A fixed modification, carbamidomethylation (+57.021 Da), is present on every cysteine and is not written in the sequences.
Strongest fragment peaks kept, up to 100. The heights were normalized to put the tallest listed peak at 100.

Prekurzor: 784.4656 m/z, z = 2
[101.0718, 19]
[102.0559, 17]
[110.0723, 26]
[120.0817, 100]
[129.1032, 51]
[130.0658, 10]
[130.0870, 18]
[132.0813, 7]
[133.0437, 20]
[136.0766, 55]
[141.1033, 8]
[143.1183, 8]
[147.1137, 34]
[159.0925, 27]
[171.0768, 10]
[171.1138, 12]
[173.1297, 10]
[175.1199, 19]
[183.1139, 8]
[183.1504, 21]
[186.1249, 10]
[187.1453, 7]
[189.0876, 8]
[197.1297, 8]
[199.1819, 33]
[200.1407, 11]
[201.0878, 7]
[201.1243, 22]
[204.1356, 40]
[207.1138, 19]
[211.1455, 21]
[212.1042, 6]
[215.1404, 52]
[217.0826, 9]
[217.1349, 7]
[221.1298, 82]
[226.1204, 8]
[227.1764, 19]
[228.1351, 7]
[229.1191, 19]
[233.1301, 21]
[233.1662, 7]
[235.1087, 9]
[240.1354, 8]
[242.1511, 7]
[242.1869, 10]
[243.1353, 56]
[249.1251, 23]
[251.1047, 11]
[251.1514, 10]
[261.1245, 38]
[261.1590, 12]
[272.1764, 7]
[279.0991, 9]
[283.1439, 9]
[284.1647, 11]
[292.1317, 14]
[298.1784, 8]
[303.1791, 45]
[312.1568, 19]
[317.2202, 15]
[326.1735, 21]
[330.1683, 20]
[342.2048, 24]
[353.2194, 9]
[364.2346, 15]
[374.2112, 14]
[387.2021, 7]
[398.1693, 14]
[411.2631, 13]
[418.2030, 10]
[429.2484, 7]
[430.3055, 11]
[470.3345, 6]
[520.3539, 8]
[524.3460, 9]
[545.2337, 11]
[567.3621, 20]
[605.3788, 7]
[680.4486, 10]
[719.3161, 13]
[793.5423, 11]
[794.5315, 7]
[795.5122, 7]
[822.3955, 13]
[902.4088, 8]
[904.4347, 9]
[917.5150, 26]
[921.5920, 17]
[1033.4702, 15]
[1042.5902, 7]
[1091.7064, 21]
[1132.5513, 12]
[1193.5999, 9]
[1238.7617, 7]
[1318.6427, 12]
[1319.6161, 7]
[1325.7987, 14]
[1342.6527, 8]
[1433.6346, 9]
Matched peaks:
mz,ion
120.0817,Imm-F
243.1353,b2
215.1404,a2
129.1032,y1-H2O
204.1356,y2
147.1137,y1
110.0723,Imm-H
1091.7064,y10
330.1683,b3
567.3621,y5
101.0718,Imm-Q
312.1568,b3-H2O
130.0870,y1-NH3
921.5920,y8
102.0559,Imm-E
317.2202,y3
364.2346,int LLH
292.1317,int SFG
1325.7987,y12
430.3055,y4
680.4486,y6
186.1249,y2-H2O
1238.7617,y11
Assignment: IESFGIQLLHLIGK
How sure: 0.99
Elemental formula: C74H122N18O19 | Precursor mass error: +2.1 ppm | Backbone bonds with an ion: 10 of 13 | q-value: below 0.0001 | Organism: Candida albicans

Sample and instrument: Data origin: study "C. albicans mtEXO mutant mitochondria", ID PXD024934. The sample was sourced from Candida albicans. Sample conditions: material: isolated mitochondria; extract: FASP trypsin digest. Digested with trypsin. The spectra come from LTQ Orbitrap Elite, and fragmentation was by HCD.